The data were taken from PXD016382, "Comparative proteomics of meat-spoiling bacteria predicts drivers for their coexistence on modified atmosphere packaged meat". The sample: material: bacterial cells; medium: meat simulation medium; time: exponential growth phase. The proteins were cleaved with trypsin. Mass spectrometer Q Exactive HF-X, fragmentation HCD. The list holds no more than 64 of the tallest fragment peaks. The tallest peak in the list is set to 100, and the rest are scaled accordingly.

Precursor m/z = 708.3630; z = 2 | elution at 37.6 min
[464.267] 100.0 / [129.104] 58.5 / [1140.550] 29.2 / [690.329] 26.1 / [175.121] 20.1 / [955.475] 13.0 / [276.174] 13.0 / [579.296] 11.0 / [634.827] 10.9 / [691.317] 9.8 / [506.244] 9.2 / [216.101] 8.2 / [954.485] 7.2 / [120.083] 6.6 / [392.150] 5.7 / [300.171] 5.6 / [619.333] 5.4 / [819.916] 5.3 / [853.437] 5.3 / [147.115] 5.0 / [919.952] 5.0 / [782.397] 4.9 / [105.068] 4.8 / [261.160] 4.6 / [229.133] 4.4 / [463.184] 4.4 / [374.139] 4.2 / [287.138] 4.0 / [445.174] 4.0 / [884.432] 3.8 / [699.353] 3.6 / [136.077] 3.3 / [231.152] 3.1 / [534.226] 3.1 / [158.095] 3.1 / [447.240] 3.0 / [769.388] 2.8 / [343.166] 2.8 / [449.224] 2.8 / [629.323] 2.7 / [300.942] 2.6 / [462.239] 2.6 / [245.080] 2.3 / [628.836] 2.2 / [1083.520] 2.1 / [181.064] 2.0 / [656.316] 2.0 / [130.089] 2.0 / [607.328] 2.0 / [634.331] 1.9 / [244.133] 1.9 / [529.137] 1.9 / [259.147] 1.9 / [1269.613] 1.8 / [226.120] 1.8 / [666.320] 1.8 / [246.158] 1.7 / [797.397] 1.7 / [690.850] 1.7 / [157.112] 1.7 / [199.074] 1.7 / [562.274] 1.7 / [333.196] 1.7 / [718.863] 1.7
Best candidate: FKGETAYLGGMNK
Conf.: high
Molecular formula: C63H98N16O19S | Backbone bonds with an ion: 11 of 12 | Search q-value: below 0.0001 | From protein: 3-hydroxyacyl-[acyl-carrier-protein] dehydratase FabZ (fabZ, A0A2R7ZZH4) | Position in protein: 80-92 | Precursor neutral mass: 1414.711 Da
Matched peaks: 147.115 y(1)+, 261.160 y(2)+, 449.224 y(4)+, 506.244 y(5)+, 619.333 y(6)+, 782.397 y(7)+, 853.437 y(8)+, 954.485 y(9)+, 1083.520 y(10)+, 1140.550 y(11)+, 634.827 y(12)++, 276.174 b(2)+, 333.196 b(3)+, 462.239 b(4)+, 634.331 b(6)+, 797.397 b(7)+, 1269.613 b(12)+, 129.104 y(1)-H2O+, 130.089 y(1)-NH3+, 244.133 y(2)-NH3+, 259.147 b(2)-NH3+, 699.353 prec-H2O++, 120.083 Imm-F, 136.077 Imm-Y